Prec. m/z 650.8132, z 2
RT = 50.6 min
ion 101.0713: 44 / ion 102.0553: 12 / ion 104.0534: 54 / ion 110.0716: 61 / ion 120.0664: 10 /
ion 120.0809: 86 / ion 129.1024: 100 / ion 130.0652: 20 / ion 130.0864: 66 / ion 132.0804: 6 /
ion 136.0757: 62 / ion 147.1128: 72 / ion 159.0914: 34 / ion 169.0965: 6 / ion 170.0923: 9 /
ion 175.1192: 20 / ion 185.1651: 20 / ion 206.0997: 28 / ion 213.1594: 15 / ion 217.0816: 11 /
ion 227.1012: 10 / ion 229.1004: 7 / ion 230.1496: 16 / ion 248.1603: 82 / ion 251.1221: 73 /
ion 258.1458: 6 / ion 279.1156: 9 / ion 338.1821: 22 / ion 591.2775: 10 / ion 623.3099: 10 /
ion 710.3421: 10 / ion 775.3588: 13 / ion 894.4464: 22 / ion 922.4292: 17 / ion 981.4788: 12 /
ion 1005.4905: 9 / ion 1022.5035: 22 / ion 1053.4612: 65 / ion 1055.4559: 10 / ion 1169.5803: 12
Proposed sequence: MFQFRPMDTK
Assignment confidence: 99%
Alternative assignments: -
Formula: C58H89N15O15S2 | Theoretical neutral mass: 1299.6104 Da | Mass error: +1.1 ppm | Matched intensity: 66% | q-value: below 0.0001 | Residues whose order the peaks leave open: F4-R5, P6-D8
Fragment assignments:
* 101.07 = Q immonium
* 104.05 = M immonium
* 120.08 = F immonium
* 129.10 = y1-H2O
* 130.09 = y1-NH3
* 147.11 = y1
* 217.08 = internal DT
* 229.10 = internal PM
* 230.15 = y2-H2O
* 248.16 = y2
* 251.12 = a2
* 279.12 = b2
* 591.28 = y5
* 710.34 = b5
* 894.45 = y7
* 1005.49 = y8-NH3
* 1022.50 = y8
* 1053.46 = b8
* 1169.58 = y9

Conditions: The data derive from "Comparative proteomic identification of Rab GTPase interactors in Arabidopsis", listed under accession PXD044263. Organism(s): Arabidopsis thaliana. Conditions of this sample: strain: Col-0; material: roots; treatment: naphthyl acetic acid; dose: 5 µM; time: 3 days after treatment (17 days growth); medium: 0.3x Murashige and Skoog, 1% sucrose, liquid; extract: anti-GFP co-immunoprecipitation of crosslinked microsomes. The enzyme used for digestion was trypsin. MS/MS acquired on Q Exactive.